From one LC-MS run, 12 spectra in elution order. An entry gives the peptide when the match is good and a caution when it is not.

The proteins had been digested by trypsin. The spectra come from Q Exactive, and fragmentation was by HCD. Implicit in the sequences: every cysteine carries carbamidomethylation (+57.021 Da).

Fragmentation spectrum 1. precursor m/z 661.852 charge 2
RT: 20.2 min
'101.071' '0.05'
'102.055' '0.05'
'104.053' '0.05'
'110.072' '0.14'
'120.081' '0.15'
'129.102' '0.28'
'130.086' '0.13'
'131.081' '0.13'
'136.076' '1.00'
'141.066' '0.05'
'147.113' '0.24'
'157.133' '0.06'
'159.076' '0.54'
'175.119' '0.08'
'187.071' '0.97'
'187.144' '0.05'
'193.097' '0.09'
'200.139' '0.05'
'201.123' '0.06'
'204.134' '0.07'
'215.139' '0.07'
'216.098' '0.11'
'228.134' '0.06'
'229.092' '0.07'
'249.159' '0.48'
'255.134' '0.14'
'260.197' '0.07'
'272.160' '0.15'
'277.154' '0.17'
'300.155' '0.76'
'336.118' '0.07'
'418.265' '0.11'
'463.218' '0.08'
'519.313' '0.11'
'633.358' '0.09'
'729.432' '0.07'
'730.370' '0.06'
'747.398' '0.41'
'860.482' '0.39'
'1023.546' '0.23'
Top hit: SAGYDVGLAGNIGK as its M+1 isotope (prob. 60%)
Assignments:
'101.071' '0.05' "unknown"
'102.055' '0.05' "unknown"
'104.053' '0.05' "unknown"
'110.072' '0.14' "unknown"
'120.081' '0.15' "unknown"
'129.102' '0.28' "y1-H2O"
'130.086' '0.13' "y1-NH3"
'131.081' '0.13' "a2"
'136.076' '1.00' "immonium Y"
'141.066' '0.05' "b2-H2O"
'147.113' '0.24' "y1"
'157.133' '0.06' "unknown"
'159.076' '0.54' "b2"
'175.119' '0.08' "unknown"
'187.071' '0.97' "unknown"
'187.144' '0.05' "unknown"
'193.097' '0.09' "unknown"
'200.139' '0.05' "unknown"
'201.123' '0.06' "unknown"
'204.134' '0.07' "y2"
'215.139' '0.07' "unknown"
'216.098' '0.11' "b3"
'228.134' '0.06' "unknown"
'229.092' '0.07' "unknown"
'249.159' '0.48' "unknown"
'255.134' '0.14' "unknown"
'260.197' '0.07' "unknown"
'272.160' '0.15' "unknown"
'277.154' '0.17' "unknown"
'300.155' '0.76' "unknown"
'336.118' '0.07' "internal GYD"
'418.265' '0.11' "unknown"
'463.218' '0.08' "unknown"
'519.313' '0.11' "unknown"
'633.358' '0.09' "unknown"
'729.432' '0.07' "unknown"
'730.370' '0.06' "unknown"
'747.398' '0.41' "unknown"
'860.482' '0.39' "unknown"
'1023.546' '0.23' "unknown"

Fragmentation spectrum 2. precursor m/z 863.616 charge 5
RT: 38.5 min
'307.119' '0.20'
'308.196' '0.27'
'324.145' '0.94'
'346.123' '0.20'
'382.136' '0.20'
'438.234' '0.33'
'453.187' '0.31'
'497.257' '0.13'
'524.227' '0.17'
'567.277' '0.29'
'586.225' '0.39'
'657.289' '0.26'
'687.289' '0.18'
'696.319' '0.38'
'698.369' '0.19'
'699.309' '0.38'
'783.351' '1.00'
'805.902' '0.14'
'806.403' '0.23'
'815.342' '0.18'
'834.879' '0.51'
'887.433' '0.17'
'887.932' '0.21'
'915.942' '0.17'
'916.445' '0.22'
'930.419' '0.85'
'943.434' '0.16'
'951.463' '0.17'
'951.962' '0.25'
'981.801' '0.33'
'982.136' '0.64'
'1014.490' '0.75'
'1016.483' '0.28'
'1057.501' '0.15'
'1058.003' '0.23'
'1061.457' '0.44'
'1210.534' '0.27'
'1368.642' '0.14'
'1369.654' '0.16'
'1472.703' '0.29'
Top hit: WHEAYQKPIIQSEYGAETIIGFHEDPPLMFSEEYQK as its M+3 isotope (prob. 90%)
Elemental formula: C199H284N46O60S
Backbone bonds with an ion: 17 of 35
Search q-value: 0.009
Assignments:
'307.119' '0.20' "unknown"
'308.196' '0.27' "internal PPL"
'324.145' '0.94' "b2"
'346.123' '0.20' "internal SEE"
'382.136' '0.20' "internal HED"
'438.234' '0.33' "y3"
'453.187' '0.31' "b3"
'497.257' '0.13' "unknown"
'524.227' '0.17' "b4"
'567.277' '0.29' "y4"
'586.225' '0.39' "unknown"
'657.289' '0.26' "unknown"
'687.289' '0.18' "b5"
'696.319' '0.38' "y5"
'698.369' '0.19' "unknown"
'699.309' '0.38' "unknown"
'783.351' '1.00' "y6"
'805.902' '0.14' "b13++"
'806.403' '0.23' "b13++ 13C"
'815.342' '0.18' "b6"
'834.879' '0.51' "unknown"
'887.433' '0.17' "b14++"
'887.932' '0.21' "b14++ 13C"
'915.942' '0.17' "b15++"
'916.445' '0.22' "b15++ 13C"
'930.419' '0.85' "y7"
'943.434' '0.16' "b7"
'951.463' '0.17' "b16++"
'951.962' '0.25' "b16++ 13C"
'981.801' '0.33' "b25+++"
'982.136' '0.64' "b25+++ 13C"
'1014.490' '0.75' "unknown"
'1016.483' '0.28' "unknown"
'1057.501' '0.15' "b18-H2O++"
'1058.003' '0.23' "b18-NH3++"
'1061.457' '0.44' "y8"
'1210.534' '0.27' "unknown"
'1368.642' '0.14' "y11"
'1369.654' '0.16' "y11 13C"
'1472.703' '0.29' "unknown"

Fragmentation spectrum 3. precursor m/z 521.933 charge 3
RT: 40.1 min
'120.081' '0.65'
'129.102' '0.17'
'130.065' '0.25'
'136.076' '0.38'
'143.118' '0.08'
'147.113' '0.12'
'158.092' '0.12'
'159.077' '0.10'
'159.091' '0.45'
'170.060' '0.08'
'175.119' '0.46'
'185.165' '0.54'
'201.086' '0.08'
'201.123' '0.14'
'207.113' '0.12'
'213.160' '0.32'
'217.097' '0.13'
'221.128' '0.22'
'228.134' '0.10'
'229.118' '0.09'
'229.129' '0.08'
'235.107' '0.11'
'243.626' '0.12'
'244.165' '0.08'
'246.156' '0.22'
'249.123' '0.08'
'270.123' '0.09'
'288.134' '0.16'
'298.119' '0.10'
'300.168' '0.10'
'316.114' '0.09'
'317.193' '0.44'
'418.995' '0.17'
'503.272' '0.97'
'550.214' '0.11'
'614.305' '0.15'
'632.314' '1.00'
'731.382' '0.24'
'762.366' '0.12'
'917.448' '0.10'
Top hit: unassigned

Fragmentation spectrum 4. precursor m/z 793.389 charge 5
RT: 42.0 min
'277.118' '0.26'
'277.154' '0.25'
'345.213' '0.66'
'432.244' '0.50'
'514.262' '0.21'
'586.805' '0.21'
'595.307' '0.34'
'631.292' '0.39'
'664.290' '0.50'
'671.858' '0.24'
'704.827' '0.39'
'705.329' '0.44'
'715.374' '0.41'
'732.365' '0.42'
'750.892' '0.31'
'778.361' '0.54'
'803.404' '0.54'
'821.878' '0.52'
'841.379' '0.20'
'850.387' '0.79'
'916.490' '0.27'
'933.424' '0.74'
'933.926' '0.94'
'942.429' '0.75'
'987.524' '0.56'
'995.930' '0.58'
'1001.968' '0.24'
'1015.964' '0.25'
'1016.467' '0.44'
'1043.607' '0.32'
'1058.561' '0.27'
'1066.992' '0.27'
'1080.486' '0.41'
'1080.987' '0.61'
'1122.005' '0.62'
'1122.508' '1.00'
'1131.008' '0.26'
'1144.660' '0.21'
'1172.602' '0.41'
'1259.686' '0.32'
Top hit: RVEEFRGEEEFFSGPSFETISASGLNAALAHYSPTK as its M+2 isotope (prob. 99%)
Elemental formula: C177H262N46O58
Backbone bonds with an ion: 22 of 35
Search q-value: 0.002
Assignments:
'277.118' '0.26' "internal EF"
'277.154' '0.25' "unknown"
'345.213' '0.66' "y3"
'432.244' '0.50' "y4"
'514.262' '0.21' "b4"
'586.805' '0.21' "y11++"
'595.307' '0.34' "y5"
'631.292' '0.39' "b10++"
'664.290' '0.50' "unknown"
'671.858' '0.24' "y13++"
'704.827' '0.39' "b11++"
'705.329' '0.44' "b11++ 13C"
'715.374' '0.41' "y14++"
'732.365' '0.42' "y6"
'750.892' '0.31' "y15++"
'778.361' '0.54' "b12++"
'803.404' '0.54' "y7"
'821.878' '0.52' "b13++"
'841.379' '0.20' "b14-H2O++"
'850.387' '0.79' "b14++"
'916.490' '0.27' "y8"
'933.424' '0.74' "b16-H2O++"
'933.926' '0.94' "b16-H2O++ 13C"
'942.429' '0.75' "b16++"
'987.524' '0.56' "y9"
'995.930' '0.58' "unknown"
'1001.968' '0.24' "unknown"
'1015.964' '0.25' "b17++"
'1016.467' '0.44' "b17++ 13C"
'1043.607' '0.32' "unknown"
'1058.561' '0.27' "y10"
'1066.992' '0.27' "unknown"
'1080.486' '0.41' "b18++"
'1080.987' '0.61' "b18++ 13C"
'1122.005' '0.62' "b19-H2O++"
'1122.508' '1.00' "b19-H2O++ 13C"
'1131.008' '0.26' "b19++"
'1144.660' '0.21' "unknown"
'1172.602' '0.41' "y11"
'1259.686' '0.32' "unknown"

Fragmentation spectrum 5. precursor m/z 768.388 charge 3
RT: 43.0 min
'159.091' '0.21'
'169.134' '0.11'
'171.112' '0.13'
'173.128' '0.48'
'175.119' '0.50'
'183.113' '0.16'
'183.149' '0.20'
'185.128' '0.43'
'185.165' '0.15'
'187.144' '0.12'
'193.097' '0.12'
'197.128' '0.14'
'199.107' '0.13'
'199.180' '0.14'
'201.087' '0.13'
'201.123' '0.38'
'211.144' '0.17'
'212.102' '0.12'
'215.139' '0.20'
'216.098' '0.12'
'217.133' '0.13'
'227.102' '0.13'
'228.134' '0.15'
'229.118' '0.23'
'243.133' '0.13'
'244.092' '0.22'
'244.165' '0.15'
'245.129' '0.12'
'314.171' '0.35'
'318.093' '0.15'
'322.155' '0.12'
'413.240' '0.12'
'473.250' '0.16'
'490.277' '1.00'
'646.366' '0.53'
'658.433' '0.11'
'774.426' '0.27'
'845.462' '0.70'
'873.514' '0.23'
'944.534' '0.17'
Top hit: LAEVSNDIIDQCVAQGVPFAR as its M+1 isotope (prob. 60%); alternatively LAEVSN(deam)DIIDQCVAQGVPFAR (prob. 20%)
Deamidation and a 13C precursor both add about 1 Da.
Assignments, taking the likeliest candidate:
'159.091' '0.21' "unknown"
'169.134' '0.11' "internal VP-CO"
'171.112' '0.13' "internal VA"
'173.128' '0.48' "unknown"
'175.119' '0.50' "y1"
'183.113' '0.16' "unknown"
'183.149' '0.20' "unknown"
'185.128' '0.43' "b2"
'185.165' '0.15' "unknown"
'187.144' '0.12' "unknown"
'193.097' '0.12' "unknown"
'197.128' '0.14' "internal VP"
'199.107' '0.13' "unknown"
'199.180' '0.14' "unknown"
'201.087' '0.13' "internal AE"
'201.123' '0.38' "internal EV-CO"
'211.144' '0.17' "unknown"
'212.102' '0.12' "unknown"
'215.139' '0.20' "unknown"
'216.098' '0.12' "internal DQ-CO"
'217.133' '0.13' "internal PF-CO"
'227.102' '0.13' "unknown"
'228.134' '0.15' "unknown"
'229.118' '0.23' "internal EV"
'243.133' '0.13' "unknown"
'244.092' '0.22' "internal DQ"
'244.165' '0.15' "unknown"
'245.129' '0.12' "internal PF"
'314.171' '0.35' "b3"
'318.093' '0.15' "unknown"
'322.155' '0.12' "unknown"
'413.240' '0.12' "b4"
'473.250' '0.16' "y4-NH3"
'490.277' '1.00' "y4"
'646.366' '0.53' "y6"
'658.433' '0.11' "unknown"
'774.426' '0.27' "y7"
'845.462' '0.70' "y8"
'873.514' '0.23' "unknown"
'944.534' '0.17' "y9"

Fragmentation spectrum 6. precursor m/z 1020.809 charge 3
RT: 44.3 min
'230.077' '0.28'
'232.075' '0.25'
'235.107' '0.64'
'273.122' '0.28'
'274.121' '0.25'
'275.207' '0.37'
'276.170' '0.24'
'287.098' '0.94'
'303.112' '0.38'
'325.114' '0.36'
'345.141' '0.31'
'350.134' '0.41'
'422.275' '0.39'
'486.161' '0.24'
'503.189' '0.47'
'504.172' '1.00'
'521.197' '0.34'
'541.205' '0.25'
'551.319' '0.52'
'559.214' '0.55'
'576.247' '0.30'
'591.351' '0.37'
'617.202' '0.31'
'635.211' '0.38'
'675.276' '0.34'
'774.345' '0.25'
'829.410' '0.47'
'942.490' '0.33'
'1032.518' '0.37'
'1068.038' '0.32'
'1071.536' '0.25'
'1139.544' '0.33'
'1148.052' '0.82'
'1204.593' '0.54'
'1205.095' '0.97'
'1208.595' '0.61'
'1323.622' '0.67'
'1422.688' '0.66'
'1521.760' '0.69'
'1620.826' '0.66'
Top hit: SFDNGMICASEQVVVVDHEIYDEFKK as its M+1 isotope (prob. 95%)
Elemental formula: C134H203N33O45S2
Backbone bonds with an ion: 18 of 25
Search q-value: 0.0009
Assignments:
'230.077' '0.28' "internal DN"
'232.075' '0.25' "internal CA"
'235.107' '0.64' "b2"
'273.122' '0.28' "unknown"
'274.121' '0.25' "internal IC"
'275.207' '0.37' "y2"
'276.170' '0.24' "internal FK"
'287.098' '0.94' "internal DNG"
'303.112' '0.38' "internal NGM"
'325.114' '0.36' "unknown"
'345.141' '0.31' "internal SEQ"
'350.134' '0.41' "b3"
'422.275' '0.39' "y3"
'486.161' '0.24' "unknown"
'503.189' '0.47' "b5-H2O"
'504.172' '1.00' "b5-NH3"
'521.197' '0.34' "b5"
'541.205' '0.25' "unknown"
'551.319' '0.52' "y4"
'559.214' '0.55' "unknown"
'576.247' '0.30' "unknown"
'591.351' '0.37' "unknown"
'617.202' '0.31' "unknown"
'635.211' '0.38' "b6-NH3"
'675.276' '0.34' "unknown"
'774.345' '0.25' "unknown"
'829.410' '0.47' "y6"
'942.490' '0.33' "y7"
'1032.518' '0.37' "y17++"
'1068.038' '0.32' "y18++"
'1071.536' '0.25' "y8"
'1139.544' '0.33' "y19-NH3++"
'1148.052' '0.82' "y19++"
'1204.593' '0.54' "y20++"
'1205.095' '0.97' "y20++ 13C"
'1208.595' '0.61' "y9"
'1323.622' '0.67' "y10"
'1422.688' '0.66' "y11"
'1521.760' '0.69' "y12"
'1620.826' '0.66' "y13"

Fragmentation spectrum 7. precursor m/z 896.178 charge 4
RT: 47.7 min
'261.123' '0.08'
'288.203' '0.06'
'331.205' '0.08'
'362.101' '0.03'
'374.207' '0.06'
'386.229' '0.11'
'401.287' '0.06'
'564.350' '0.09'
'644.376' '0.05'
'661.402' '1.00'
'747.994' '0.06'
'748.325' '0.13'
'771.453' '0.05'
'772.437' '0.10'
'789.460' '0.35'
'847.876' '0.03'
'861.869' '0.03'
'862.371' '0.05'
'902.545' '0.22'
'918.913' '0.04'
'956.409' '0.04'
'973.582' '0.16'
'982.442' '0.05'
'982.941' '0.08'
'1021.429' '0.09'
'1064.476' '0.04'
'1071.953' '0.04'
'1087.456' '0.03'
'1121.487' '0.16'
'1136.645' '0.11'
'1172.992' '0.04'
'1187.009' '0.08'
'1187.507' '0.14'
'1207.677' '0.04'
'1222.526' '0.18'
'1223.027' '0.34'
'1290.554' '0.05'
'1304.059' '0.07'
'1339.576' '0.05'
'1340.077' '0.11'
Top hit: VTMDDFLTAHHEMGHIQYDMAYAIQPYLLR as its M+2 isotope (prob. 90%)
Elemental formula: C161H239N41O46S3
Backbone bonds with an ion: 12 of 29
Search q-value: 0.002
Assignments:
'261.123' '0.08' "internal PY"
'288.203' '0.06' "y2"
'331.205' '0.08' "y5++"
'362.101' '0.03' "internal MDD"
'374.207' '0.06' "internal PYL"
'386.229' '0.11' "unknown"
'401.287' '0.06' "y3"
'564.350' '0.09' "y4"
'644.376' '0.05' "y5-NH3"
'661.402' '1.00' "y5"
'747.994' '0.06' "b19+++"
'748.325' '0.13' "b19+++ 13C"
'771.453' '0.05' "unknown"
'772.437' '0.10' "y6-NH3"
'789.460' '0.35' "y6"
'847.876' '0.03' "unknown"
'861.869' '0.03' "b15++"
'862.371' '0.05' "b15++ 13C"
'902.545' '0.22' "y7"
'918.913' '0.04' "unknown"
'956.409' '0.04' "unknown"
'973.582' '0.16' "y8"
'982.442' '0.05' "b17++"
'982.941' '0.08' "b17++ 13C"
'1021.429' '0.09' "unknown"
'1064.476' '0.04' "unknown"
'1071.953' '0.04' "unknown"
'1087.456' '0.03' "unknown"
'1121.487' '0.16' "b19++"
'1136.645' '0.11' "y9"
'1172.992' '0.04' "unknown"
'1187.009' '0.08' "b20++"
'1187.507' '0.14' "b20++ 13C"
'1207.677' '0.04' "y10"
'1222.526' '0.18' "b21++"
'1223.027' '0.34' "b21++ 13C"
'1290.554' '0.05' "unknown"
'1304.059' '0.07' "b22++"
'1339.576' '0.05' "b23++"
'1340.077' '0.11' "b23++ 13C"

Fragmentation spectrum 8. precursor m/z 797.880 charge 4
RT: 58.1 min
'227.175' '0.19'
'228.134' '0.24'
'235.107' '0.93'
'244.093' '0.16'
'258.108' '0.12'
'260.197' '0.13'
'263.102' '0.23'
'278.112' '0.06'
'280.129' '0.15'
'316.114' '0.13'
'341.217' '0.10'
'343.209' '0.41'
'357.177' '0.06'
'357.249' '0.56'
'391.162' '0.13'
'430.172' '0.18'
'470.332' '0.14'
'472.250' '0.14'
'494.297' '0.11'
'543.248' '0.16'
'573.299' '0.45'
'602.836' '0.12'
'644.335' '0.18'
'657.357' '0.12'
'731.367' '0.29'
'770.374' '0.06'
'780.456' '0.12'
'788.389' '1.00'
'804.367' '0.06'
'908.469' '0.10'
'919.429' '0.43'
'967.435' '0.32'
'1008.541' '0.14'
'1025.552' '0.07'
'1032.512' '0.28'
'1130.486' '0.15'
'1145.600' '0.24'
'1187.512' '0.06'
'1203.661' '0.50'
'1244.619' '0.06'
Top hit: EYHLFNYYGAEDAEN(deam)IIILMGSATEPAR (prob. 50%); alternatively EYHLFNYYGAEDAENIIILMGSATEPAR as its M+1 isotope (prob. 40%)
Deamidation and a 13C precursor both add about 1 Da.
Assignments, taking the likeliest candidate:
'227.175' '0.19' "internal II"
'228.134' '0.24' "unknown"
'235.107' '0.93' "unknown"
'244.093' '0.16' "unknown"
'258.108' '0.12' "internal GAE"
'260.197' '0.13' "unknown"
'263.102' '0.23' "unknown"
'278.112' '0.06' "internal NY"
'280.129' '0.15' "unknown"
'316.114' '0.13' "internal AED"
'341.217' '0.10' "unknown"
'343.209' '0.41' "y3"
'357.177' '0.06' "unknown"
'357.249' '0.56' "unknown"
'391.162' '0.13' "unknown"
'430.172' '0.18' "b3"
'470.332' '0.14' "unknown"
'472.250' '0.14' "y4"
'494.297' '0.11' "unknown"
'543.248' '0.16' "unknown"
'573.299' '0.45' "y5"
'602.836' '0.12' "unknown"
'644.335' '0.18' "y6"
'657.357' '0.12' "unknown"
'731.367' '0.29' "y7"
'770.374' '0.06' "y8-H2O"
'780.456' '0.12' "unknown"
'788.389' '1.00' "y8"
'804.367' '0.06' "b6"
'908.469' '0.10' "unknown"
'919.429' '0.43' "y9"
'967.435' '0.32' "b7"
'1008.541' '0.14' "unknown"
'1025.552' '0.07' "unknown"
'1032.512' '0.28' "y10"
'1130.486' '0.15' "b8"
'1145.600' '0.24' "y11"
'1187.512' '0.06' "b9"
'1203.661' '0.50' "unknown"
'1244.619' '0.06' "unknown"

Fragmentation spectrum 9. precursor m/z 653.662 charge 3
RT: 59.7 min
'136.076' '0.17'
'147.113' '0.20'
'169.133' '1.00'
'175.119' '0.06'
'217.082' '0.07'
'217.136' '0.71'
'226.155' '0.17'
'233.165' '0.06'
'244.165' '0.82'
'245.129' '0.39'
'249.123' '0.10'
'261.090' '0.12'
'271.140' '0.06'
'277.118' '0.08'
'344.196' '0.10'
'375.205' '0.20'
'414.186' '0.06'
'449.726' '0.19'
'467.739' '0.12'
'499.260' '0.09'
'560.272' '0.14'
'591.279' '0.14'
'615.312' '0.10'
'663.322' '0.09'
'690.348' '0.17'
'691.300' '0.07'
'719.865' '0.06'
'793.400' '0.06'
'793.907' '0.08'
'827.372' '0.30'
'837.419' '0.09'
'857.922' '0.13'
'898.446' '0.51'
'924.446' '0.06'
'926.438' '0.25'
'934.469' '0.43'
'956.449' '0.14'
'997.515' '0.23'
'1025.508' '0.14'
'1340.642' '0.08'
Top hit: none found

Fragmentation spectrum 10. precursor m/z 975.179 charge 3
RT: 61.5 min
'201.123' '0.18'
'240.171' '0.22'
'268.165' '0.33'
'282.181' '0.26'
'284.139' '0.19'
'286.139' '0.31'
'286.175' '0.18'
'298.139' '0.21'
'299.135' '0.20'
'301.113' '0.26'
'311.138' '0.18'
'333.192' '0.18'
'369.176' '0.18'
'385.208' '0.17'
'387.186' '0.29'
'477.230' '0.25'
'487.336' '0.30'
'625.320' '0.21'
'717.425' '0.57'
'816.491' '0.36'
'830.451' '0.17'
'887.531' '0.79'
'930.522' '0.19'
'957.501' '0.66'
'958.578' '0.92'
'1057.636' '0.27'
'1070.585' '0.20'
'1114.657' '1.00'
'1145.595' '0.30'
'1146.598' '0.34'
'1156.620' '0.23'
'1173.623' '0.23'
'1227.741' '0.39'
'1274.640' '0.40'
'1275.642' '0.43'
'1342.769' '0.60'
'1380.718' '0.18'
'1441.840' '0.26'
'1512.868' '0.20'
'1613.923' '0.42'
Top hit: RLQEGFVVTDEPGIYFIPALIDDWK as its M+2 isotope (prob. 90%)
Elemental formula: C138H205N31O39
Backbone bonds with an ion: 7 of 24
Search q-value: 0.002
Assignments:
'201.123' '0.18' "unknown"
'240.171' '0.22' "unknown"
'268.165' '0.33' "unknown"
'282.181' '0.26' "unknown"
'284.139' '0.19' "unknown"
'286.139' '0.31' "unknown"
'286.175' '0.18' "unknown"
'298.139' '0.21' "unknown"
'299.135' '0.20' "unknown"
'301.113' '0.26' "unknown"
'311.138' '0.18' "unknown"
'333.192' '0.18' "y2"
'369.176' '0.18' "unknown"
'385.208' '0.17' "unknown"
'387.186' '0.29' "unknown"
'477.230' '0.25' "unknown"
'487.336' '0.30' "unknown"
'625.320' '0.21' "unknown"
'717.425' '0.57' "unknown"
'816.491' '0.36' "unknown"
'830.451' '0.17' "b7"
'887.531' '0.79' "unknown"
'930.522' '0.19' "unknown"
'957.501' '0.66' "y8"
'958.578' '0.92' "unknown"
'1057.636' '0.27' "unknown"
'1070.585' '0.20' "y9"
'1114.657' '1.00' "unknown"
'1145.595' '0.30' "b10"
'1146.598' '0.34' "b10 13C"
'1156.620' '0.23' "unknown"
'1173.623' '0.23' "unknown"
'1227.741' '0.39' "unknown"
'1274.640' '0.40' "b11"
'1275.642' '0.43' "b11 13C"
'1342.769' '0.60' "unknown"
'1380.718' '0.18' "y11"
'1441.840' '0.26' "unknown"
'1512.868' '0.20' "unknown"
'1613.923' '0.42' "unknown"

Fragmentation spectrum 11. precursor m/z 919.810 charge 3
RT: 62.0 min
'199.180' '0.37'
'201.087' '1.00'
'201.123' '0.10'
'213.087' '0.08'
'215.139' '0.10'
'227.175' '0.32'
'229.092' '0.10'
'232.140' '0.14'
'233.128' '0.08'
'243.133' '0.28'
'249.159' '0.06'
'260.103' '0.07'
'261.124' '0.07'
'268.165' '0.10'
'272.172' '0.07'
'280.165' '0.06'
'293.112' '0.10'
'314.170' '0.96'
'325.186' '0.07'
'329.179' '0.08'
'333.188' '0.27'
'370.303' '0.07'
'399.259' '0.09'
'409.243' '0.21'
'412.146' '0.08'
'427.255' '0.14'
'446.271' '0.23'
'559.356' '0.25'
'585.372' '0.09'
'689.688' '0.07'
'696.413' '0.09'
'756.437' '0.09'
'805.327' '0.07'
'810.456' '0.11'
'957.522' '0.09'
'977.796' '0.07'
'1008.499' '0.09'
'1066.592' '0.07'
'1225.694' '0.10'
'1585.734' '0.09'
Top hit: EAIILATENDAGNGVAM(ox)LFNHLLTGR as its M+1 isotope (prob. 75%); alternatively EAIILATENDAGN(deam)GVAM(ox)LFNHLLTGR (prob. 10%)
Deamidation and a 13C precursor both add about 1 Da.
Assignments, taking the likeliest candidate:
'199.180' '0.37' "internal II-CO"
'201.087' '1.00' "b2"
'201.123' '0.10' "unknown"
'213.087' '0.08' "unknown"
'215.139' '0.10' "internal LT"
'227.175' '0.32' "internal II"
'229.092' '0.10' "internal GNG"
'232.140' '0.14' "y2"
'233.128' '0.08' "unknown"
'243.133' '0.28' "unknown"
'249.159' '0.06' "unknown"
'260.103' '0.07' "unknown"
'261.124' '0.07' "internal M(ox)L"
'268.165' '0.10' "unknown"
'272.172' '0.07' "unknown"
'280.165' '0.06' "unknown"
'293.112' '0.10' "unknown"
'314.170' '0.96' "b3"
'325.186' '0.07' "unknown"
'329.179' '0.08' "unknown"
'333.188' '0.27' "y3"
'370.303' '0.07' "unknown"
'399.259' '0.09' "a4"
'409.243' '0.21' "b4-H2O"
'412.146' '0.08' "unknown"
'427.255' '0.14' "b4"
'446.271' '0.23' "y4"
'559.356' '0.25' "y5"
'585.372' '0.09' "unknown"
'689.688' '0.07' "unknown"
'696.413' '0.09' "y6"
'756.437' '0.09' "unknown"
'805.327' '0.07' "unknown"
'810.456' '0.11' "y7"
'957.522' '0.09' "y8"
'977.796' '0.07' "unknown"
'1008.499' '0.09' "unknown"
'1066.592' '0.07' "unknown"
'1225.694' '0.10' "unknown"
'1585.734' '0.09' "unknown"

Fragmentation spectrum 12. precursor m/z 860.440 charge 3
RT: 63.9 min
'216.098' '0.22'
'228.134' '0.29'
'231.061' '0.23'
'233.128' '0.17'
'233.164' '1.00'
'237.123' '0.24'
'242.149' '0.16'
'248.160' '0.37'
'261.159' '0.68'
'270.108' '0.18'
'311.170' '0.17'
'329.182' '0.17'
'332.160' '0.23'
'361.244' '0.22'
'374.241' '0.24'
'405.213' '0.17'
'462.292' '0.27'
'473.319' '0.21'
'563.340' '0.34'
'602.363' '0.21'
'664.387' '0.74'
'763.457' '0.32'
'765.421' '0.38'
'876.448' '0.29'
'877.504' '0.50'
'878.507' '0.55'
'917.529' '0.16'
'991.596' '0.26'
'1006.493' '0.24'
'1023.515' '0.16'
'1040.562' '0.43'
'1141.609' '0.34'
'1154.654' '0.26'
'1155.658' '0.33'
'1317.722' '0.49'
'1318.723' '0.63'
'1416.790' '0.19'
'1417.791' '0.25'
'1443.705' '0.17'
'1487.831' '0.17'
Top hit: GILGADDMGPYAVYYILYEAVKR as its M+2 isotope (prob. 90%)
Elemental formula: C120H181N27O34S
Backbone bonds with an ion: 9 of 22
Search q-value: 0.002
Assignments:
'216.098' '0.22' "unknown"
'228.134' '0.29' "unknown"
'231.061' '0.23' "unknown"
'233.128' '0.17' "unknown"
'233.164' '1.00' "unknown"
'237.123' '0.24' "unknown"
'242.149' '0.16' "internal LGA"
'248.160' '0.37' "unknown"
'261.159' '0.68' "unknown"
'270.108' '0.18' "unknown"
'311.170' '0.17' "unknown"
'329.182' '0.17' "unknown"
'332.160' '0.23' "internal PYA"
'361.244' '0.22' "unknown"
'374.241' '0.24' "unknown"
'405.213' '0.17' "unknown"
'462.292' '0.27' "unknown"
'473.319' '0.21' "y4"
'563.340' '0.34' "unknown"
'602.363' '0.21' "y5"
'664.387' '0.74' "unknown"
'763.457' '0.32' "unknown"
'765.421' '0.38' "y6"
'876.448' '0.29' "unknown"
'877.504' '0.50' "unknown"
'878.507' '0.55' "y7"
'917.529' '0.16' "unknown"
'991.596' '0.26' "y8"
'1006.493' '0.24' "unknown"
'1023.515' '0.16' "unknown"
'1040.562' '0.43' "unknown"
'1141.609' '0.34' "unknown"
'1154.654' '0.26' "y9"
'1155.658' '0.33' "y9 13C"
'1317.722' '0.49' "y10"
'1318.723' '0.63' "y10 13C"
'1416.790' '0.19' "y11"
'1417.791' '0.25' "y11 13C"
'1443.705' '0.17' "unknown"
'1487.831' '0.17' "y12"